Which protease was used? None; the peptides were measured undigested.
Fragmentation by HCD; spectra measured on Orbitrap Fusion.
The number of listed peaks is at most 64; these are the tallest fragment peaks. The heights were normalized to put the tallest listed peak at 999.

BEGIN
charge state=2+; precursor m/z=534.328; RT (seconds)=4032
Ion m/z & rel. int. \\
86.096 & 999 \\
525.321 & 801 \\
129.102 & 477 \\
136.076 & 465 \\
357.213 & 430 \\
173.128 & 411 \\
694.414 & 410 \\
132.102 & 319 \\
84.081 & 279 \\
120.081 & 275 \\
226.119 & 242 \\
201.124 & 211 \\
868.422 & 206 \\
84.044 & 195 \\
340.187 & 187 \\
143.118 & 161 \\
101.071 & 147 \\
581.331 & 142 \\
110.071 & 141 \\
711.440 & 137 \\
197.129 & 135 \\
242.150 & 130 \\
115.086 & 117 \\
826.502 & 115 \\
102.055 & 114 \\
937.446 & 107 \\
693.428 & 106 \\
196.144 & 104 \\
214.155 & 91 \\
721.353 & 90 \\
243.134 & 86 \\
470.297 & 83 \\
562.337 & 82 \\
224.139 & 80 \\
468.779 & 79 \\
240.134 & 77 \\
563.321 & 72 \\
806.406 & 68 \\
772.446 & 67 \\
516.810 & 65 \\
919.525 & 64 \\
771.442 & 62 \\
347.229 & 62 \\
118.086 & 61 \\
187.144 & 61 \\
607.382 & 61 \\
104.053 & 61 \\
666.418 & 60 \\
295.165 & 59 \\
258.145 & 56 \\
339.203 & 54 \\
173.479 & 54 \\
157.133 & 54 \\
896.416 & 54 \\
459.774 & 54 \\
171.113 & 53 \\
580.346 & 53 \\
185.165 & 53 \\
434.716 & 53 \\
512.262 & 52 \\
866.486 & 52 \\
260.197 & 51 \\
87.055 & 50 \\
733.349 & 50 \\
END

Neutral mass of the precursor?
The neutral mass is 1066.641 Da, from (m/z − 1.00728) × 2.

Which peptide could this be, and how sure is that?
1. QLEKVLPQL [99%]

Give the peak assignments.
{"imm. E-H2O": 84.04, "imm. K-NH3": 84.08, "imm. L/I": 86.10, "a1": 101.07, "imm. E": 102.06, "y1": 132.10, "a2": 214.16, "b2-H2O": 224.14, "internal-PQ": 226.12, "internal-EK-H2O": 240.13, "b2": 242.15, "y2-NH3": 243.13, "internal-EK": 258.15, "y3-H2O": 339.20, "y3-NH3": 340.19, "y3": 357.21, "b8-H2O(2+)": 459.77, "b8(2+)": 468.78, "y4": 470.30, "p-H2O(2+)": 525.32, "b5-H2O": 580.35, "b5-NH3": 581.33, "b6-H2O": 693.43, "b6-NH3": 694.41, "b6": 711.44, "y7": 826.50, "b8-NH3": 919.53}

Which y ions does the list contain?
y1, y3, y4 and y7.